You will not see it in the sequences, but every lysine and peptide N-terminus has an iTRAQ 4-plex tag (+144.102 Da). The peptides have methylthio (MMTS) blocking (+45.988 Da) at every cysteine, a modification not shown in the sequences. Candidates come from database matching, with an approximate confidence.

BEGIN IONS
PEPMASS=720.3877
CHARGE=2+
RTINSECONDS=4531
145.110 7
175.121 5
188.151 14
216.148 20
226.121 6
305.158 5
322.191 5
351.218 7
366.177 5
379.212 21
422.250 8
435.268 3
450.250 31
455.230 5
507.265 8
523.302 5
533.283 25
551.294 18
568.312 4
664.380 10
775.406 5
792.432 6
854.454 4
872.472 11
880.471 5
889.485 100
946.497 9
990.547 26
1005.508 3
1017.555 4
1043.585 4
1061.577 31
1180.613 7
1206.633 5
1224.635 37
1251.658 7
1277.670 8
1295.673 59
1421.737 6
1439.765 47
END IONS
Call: AYATPQGTAIFR, 99%
PTMs: only the fixed ones | Elemental formula: C63[13C]3H102N17[15N]O18 | Calculated mass: 1438.7690 Da | Matched intensity: 70% | Bonds covered: 9 of 11 | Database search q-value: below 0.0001 | From protein: Branched-chain-amino-acid aminotransferase (ilvE, B7J566) | Residues: 43-54 | Species: Acidithiobacillus ferrooxidans | Residues whose order the peaks leave open: G7-A9
Peak identities:
mz,ion
175.121,y1
322.191,y2
435.268,y3
664.380,y6
792.432,y7
889.485,y8
990.547,y9
1061.577,y10
1224.635,y11
216.148,b1
379.212,b2
450.250,b3
551.294,b4
1005.508,b9
305.158,y2-17
775.406,y7-17
872.472,y8-17
1206.633,y11-18
533.283,b4-18
188.151,a1
351.218,a2
422.250,a3
523.302,a4
226.121,int. PQ
568.312,int. PQGTAI
145.110,intact tag

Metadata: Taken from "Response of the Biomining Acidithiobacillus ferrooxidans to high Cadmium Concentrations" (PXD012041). The sample was prepared from Acidithiobacillus ferrooxidans ATCC 53993. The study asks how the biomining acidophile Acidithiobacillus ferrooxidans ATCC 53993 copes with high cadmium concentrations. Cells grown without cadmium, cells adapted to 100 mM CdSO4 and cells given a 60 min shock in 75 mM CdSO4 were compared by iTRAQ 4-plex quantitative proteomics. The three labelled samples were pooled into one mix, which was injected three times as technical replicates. Sample details: strain: ATCC 53993; material: cells; itraq mix: control (114), adapted to 100 mM CdSO4 (115), 60 min shock in 75 mM CdSO4 (116). Enzyme used for proteolysis: trypsin. The instrument was TripleTOF 5600.